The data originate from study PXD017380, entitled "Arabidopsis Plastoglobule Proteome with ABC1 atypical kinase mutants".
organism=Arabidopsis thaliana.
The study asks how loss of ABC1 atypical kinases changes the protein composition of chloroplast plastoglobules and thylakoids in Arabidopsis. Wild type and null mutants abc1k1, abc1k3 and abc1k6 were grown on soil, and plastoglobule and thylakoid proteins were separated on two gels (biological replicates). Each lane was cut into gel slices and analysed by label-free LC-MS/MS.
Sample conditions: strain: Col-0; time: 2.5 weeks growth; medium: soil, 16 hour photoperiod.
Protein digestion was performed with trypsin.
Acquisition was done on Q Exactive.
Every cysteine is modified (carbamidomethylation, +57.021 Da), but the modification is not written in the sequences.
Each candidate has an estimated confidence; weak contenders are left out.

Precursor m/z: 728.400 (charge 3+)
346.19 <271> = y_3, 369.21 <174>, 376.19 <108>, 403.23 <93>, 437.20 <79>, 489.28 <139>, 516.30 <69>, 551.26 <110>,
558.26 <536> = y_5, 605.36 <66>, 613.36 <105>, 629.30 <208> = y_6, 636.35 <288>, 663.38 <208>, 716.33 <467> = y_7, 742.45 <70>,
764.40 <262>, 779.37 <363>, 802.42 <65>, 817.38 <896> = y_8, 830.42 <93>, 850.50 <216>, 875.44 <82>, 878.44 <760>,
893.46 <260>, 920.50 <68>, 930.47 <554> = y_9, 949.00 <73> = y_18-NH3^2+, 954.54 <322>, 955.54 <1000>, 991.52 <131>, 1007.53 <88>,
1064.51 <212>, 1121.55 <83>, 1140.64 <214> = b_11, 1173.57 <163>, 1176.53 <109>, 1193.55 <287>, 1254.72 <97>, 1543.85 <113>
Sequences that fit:
1. GIVQSINVSKNILTSAPDGNR - 0.90
Modified residues: none; Chemical formula: C92H159N29O32; Explained intensity: 34%; Bonds covered: 7 of 20; Precursor neutral mass: 2182.178 Da; Order not fixed by the main ion series: G1-N11, P17-D18, G19-R21